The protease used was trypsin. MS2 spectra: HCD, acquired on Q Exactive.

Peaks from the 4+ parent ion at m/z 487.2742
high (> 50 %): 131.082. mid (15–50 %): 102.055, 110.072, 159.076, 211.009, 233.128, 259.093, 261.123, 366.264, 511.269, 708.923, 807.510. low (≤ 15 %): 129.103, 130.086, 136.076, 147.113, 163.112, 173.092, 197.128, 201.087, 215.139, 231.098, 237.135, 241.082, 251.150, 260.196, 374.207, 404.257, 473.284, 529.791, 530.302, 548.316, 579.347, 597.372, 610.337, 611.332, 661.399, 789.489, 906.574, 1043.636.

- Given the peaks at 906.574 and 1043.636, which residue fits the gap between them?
  A gap of 137.062 fits histidine (H), residue mass 137.059.

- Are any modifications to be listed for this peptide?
  No reportable modification.

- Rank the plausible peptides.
  * SAEELPYLHVPLHTVIK: 99%

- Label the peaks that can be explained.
  147.113 (y1), 260.196 (y2), 597.372 (y5), 807.510 (y7), 404.257 (y7++), 906.574 (y8), 1043.636 (y9), 708.923 (y12++), 159.076 (b2), 129.103 (y1-H2O), 130.086 (y1-NH3), 131.082 (a2), 173.092 (internal AE-CO), 197.128 (internal VP), 201.087 (internal AE), 231.098 (internal EE-CO), 233.128 (internal PY-CO), 237.135 (internal HV), 241.082 (internal EE-H2O), 251.150 (internal LH), 259.093 (internal EE), 261.123 (internal PY), 374.207 (internal LPY), 511.269 (internal PYLH), 548.316 (internal PLHTV), 610.337 (internal PYLHV), 661.399 (internal PLHTVI), 102.055 (imm E), 110.072 (imm H), 136.076 (imm Y)

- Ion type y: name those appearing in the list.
  y1, y2, y5, y7, y8, y9 and y12.

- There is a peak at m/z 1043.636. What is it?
  Assignment for m/z 1043.636: y9, i.e. the last 9 residues (HVPLHTVIK), charge 1+.